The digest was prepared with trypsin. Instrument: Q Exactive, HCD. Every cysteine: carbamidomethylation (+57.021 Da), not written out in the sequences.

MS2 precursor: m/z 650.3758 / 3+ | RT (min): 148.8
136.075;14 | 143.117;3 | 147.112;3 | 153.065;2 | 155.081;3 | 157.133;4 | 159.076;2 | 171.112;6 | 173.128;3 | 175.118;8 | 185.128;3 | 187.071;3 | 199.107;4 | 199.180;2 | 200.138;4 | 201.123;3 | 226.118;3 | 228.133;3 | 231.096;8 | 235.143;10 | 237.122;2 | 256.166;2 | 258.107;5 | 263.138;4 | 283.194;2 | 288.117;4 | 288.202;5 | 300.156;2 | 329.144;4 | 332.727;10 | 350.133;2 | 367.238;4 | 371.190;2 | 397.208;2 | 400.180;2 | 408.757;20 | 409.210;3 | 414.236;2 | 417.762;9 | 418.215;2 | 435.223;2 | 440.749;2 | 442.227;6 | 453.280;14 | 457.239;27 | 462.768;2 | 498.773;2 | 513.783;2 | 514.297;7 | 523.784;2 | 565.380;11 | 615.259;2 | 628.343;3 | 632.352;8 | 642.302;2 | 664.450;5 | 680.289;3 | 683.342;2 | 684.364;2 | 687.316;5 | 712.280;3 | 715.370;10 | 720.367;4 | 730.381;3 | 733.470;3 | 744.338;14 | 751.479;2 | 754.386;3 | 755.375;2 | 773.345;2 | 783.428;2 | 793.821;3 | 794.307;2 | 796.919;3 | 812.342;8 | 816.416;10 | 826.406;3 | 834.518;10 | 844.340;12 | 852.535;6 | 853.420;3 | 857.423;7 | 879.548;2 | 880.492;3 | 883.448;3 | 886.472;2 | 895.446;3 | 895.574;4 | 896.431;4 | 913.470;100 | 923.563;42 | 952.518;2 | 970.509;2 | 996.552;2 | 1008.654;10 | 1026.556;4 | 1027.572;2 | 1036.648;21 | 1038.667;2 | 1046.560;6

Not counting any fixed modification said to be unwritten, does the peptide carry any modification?
The answer is no.

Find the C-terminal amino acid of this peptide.
That is arginine (R).

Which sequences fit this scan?
#1 RPIVVVSTAIPTSNPELR: 99%

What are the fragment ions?
175.118  y1
288.202  y2
514.297  y4
628.343  y5
715.370  y6
816.416  y7
913.470  y8
457.239  y8^2+
1026.556  y9
513.783  y9^2+
565.380  b5
283.194  b5^2+
664.450  b6
332.727  b6^2+
751.479  b7
852.535  b8
923.563  b9
1036.648  b10
684.364  y13-17^2+
783.428  y15-17^2+
733.470  b7-18
367.238  b7-18^2+
834.518  b8-18
417.762  b8-18^2+
453.280  b9-18^2+
895.574  a9
1008.654  a10
157.133  int. AI-28
171.112  int. PT-28
185.128  int. AI
199.107  int. PT
400.180  int. PTSN

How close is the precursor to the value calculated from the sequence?
Compared with the calculated m/z (650.3775), the error amounts to -2.6 ppm.

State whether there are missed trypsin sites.
Missed cleavages: none.

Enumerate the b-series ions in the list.
b5, b6, b7, b8, b9 and b10.